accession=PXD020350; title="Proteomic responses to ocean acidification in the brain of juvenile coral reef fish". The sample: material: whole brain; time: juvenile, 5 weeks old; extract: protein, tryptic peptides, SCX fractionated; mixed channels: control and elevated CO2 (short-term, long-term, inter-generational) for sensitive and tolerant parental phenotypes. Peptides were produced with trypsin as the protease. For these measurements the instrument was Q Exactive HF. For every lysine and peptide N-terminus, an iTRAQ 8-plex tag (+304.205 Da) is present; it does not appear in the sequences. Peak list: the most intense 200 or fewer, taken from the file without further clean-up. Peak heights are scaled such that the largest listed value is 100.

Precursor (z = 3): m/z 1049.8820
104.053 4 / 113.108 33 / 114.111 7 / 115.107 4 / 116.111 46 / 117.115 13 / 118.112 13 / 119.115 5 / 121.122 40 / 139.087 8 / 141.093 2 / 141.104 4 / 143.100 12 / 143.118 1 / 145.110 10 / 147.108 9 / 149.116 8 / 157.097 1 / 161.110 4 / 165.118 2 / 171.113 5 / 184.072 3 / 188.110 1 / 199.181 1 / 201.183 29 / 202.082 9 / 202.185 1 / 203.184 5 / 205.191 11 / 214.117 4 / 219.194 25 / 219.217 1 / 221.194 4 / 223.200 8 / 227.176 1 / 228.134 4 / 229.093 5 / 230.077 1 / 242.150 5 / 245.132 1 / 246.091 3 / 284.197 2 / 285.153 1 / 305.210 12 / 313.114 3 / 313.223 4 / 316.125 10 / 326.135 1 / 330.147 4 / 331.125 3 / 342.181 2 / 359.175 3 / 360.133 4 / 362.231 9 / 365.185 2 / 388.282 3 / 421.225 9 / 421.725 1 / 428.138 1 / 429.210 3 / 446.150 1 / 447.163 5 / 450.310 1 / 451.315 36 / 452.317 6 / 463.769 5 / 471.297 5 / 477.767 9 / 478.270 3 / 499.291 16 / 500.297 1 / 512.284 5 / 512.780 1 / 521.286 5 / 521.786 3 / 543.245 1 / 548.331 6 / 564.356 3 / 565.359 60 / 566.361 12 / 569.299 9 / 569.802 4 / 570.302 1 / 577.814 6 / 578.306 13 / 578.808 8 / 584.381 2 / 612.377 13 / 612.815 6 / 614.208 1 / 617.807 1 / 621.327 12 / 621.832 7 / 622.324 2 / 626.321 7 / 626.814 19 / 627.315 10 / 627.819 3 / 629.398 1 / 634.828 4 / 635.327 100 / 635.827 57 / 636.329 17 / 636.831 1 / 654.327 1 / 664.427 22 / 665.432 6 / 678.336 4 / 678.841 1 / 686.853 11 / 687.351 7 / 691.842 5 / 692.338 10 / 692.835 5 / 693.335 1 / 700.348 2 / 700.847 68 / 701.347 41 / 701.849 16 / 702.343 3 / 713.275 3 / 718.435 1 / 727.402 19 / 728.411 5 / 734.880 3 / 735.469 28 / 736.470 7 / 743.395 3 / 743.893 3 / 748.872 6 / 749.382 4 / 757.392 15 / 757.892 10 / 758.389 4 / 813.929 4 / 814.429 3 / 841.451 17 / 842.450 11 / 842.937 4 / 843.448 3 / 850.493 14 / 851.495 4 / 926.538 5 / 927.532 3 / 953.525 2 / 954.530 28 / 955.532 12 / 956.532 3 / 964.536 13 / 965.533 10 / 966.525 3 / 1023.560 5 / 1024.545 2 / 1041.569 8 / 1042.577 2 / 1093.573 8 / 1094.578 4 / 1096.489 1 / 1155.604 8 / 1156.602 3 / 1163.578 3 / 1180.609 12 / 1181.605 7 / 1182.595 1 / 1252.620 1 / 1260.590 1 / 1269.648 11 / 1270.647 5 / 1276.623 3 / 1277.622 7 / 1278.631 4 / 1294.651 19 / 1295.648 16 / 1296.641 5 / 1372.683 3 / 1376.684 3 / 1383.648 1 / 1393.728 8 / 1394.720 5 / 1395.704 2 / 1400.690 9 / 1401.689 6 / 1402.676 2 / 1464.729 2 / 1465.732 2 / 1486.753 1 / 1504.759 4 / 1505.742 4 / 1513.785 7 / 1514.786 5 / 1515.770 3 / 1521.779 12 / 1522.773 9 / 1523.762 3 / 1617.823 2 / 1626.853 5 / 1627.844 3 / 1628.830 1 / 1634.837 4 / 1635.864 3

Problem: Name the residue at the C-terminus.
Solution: K, lysine.

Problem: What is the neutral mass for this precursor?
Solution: 3146.624 Da, calculated as (m/z − 1.00728) × 3.

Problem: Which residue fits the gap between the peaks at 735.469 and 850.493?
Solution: The residue matching the gap of 115.024 is aspartate (D), residue mass 115.027.

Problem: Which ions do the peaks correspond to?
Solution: 451.315 y1, 565.359 y2, 664.427 y3, 735.469 y4, 850.493 y5, 964.536 y6, 1093.573 y7, 1180.609 y8, 1294.651 y9, 1393.728 y10, 1521.779 y12, 362.231 b1, 499.291 b2, 612.377 b3, 727.402 b4, 841.451 b5, 421.225 b5^2+, 954.530 b6, 477.767 b6^2+, 1041.569 b7, 521.286 b7^2+, 1155.604 b8, 578.306 b8^2+, 1269.648 b9, 635.327 b9^2+, 1400.690 b10, 700.847 b10^2+, 1513.785 b11, 757.392 b11^2+, 1626.853 b12, 813.929 b12^2+, 548.331 y2-NH3, 718.435 y4-NH3, 1163.578 y8-NH3, 1277.622 y9-NH3, 1376.684 y10-NH3, 1504.759 y12-NH3, 1617.823 y13-NH3, 1023.560 b7-H2O, 1024.545 b7-NH3, 512.284 b7-H2O^2+, 569.299 b8-H2O^2+, 1252.620 b9-NH3, 626.321 b9-H2O^2+, 626.814 b9-NH3^2+, 1383.648 b10-NH3, 691.842 b10-H2O^2+, 692.338 b10-NH3^2+, 748.872 b11-NH3^2+, 471.297 a2, 584.381 a3, 926.538 a6, 1372.683 a10, 143.118 IG-CO internal, 171.113 IG internal, 184.072 SN-H2O internal, 199.181 LI-CO internal, 202.082 SN internal, 214.117 VN internal, 227.176 LI internal, 228.134 NI internal, 229.093 NN internal, 230.077 DN internal, 242.150 IGA internal, 245.132 ML internal, 246.091 NM internal, 284.197 LIG internal, 285.153 AVN internal, 313.114 NSE-H2O internal, 316.125 SNN internal, 331.125 NSE internal, 359.175 NML internal, 360.133 NNM internal, 429.210 NISN internal, 446.150 SEND internal, 447.163 SNNM internal, 104.053 Imm-M, 305.210 tag ion, 113.108 tag reporter, 114.111 tag reporter, 115.107 tag reporter, 116.111 tag reporter, 117.115 tag reporter, 118.112 tag reporter, 119.115 tag reporter, 121.122 tag reporter, 421.725 b5^2+ iso1, 452.317 y1 iso1, 478.270 b6^2+ iso1, 500.297 b2 iso1, 521.786 b7^2+ iso1, 566.361 y2 iso1, 569.802 b8-H2O^2+ iso1, 570.302 b8-H2O^2+ iso2, 578.808 b8^2+ iso1, 627.315 b9-NH3^2+ iso1, 627.819 b9-NH3^2+ iso2, 635.827 b9^2+ iso1, 636.329 b9^2+ iso2, 636.831 b9^2+ iso3, 665.432 y3 iso1, 692.835 b10-NH3^2+ iso1, 693.335 b10-NH3^2+ iso2, 701.347 b10^2+ iso1, 701.849 b10^2+ iso2, 728.411 b4 iso1, 736.470 y4 iso1, 757.892 b11^2+ iso1, 758.389 b11^2+ iso2, 814.429 b12^2+ iso1, 842.450 b5 iso1, 843.448 b5 iso2, 851.495 y5 iso1, 955.532 b6 iso1, 956.532 b6 iso2, 965.533 y6 iso1, 1042.577 b7 iso1, 1094.578 y7 iso1, 1156.602 b8 iso1, 1181.605 y8 iso1, 1270.647 b9 iso1, 1278.631 y9-NH3 iso1, 1295.648 y9 iso1, 1296.641 y9 iso2, 1394.720 y10 iso1, 1401.689 b10 iso1, 1514.786 b11 iso1, 1522.773 y12 iso1, 1627.844 b12 iso1

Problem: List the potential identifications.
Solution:
1. GHLDNISNNMLIGAVNSENDAVNK (prob. 0.99)